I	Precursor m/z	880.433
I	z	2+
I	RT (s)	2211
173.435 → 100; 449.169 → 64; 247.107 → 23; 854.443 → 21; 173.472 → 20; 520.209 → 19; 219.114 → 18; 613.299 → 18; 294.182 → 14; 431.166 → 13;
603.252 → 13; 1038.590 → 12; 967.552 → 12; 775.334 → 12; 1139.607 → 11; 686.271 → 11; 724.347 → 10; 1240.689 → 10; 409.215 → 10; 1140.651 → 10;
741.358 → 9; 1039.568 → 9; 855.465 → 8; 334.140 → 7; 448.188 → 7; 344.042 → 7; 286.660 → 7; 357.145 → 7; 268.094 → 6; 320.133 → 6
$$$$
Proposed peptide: [Delta:H(2)C(2)]-YGSDATTAILQGFDFK
Match confidence: fairly confident
Other contenders: none
PTMs: an acetaldehyde adduct on the N-terminus
Matched intensity: 49%
From protein: M42 glutamyl aminopeptidase (yhfE, D5RA41)
Protein positions: 296-311
Order not shown by the fragments: Y1-G2, T7-I9, G12-F13, F15-K16
Assignments:
mz,ion
449.17,b4
247.11,b2
854.44,y7
520.21,b5
219.11,a2
613.30,y5
294.18,y2
603.25,b6-H2O
775.33,b8-H2O
1139.61,y10
409.22,y3
741.36,y6
334.14,b3

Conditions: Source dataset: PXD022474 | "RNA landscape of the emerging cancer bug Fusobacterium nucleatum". Derived from Fusobacterium nucleatum subsp. nucleatum ATCC 23726. Sample details: strain: ATCC 23726. Proteolysis was carried out with trypsin. Fragmentation by HCD; spectra measured on Orbitrap Fusion.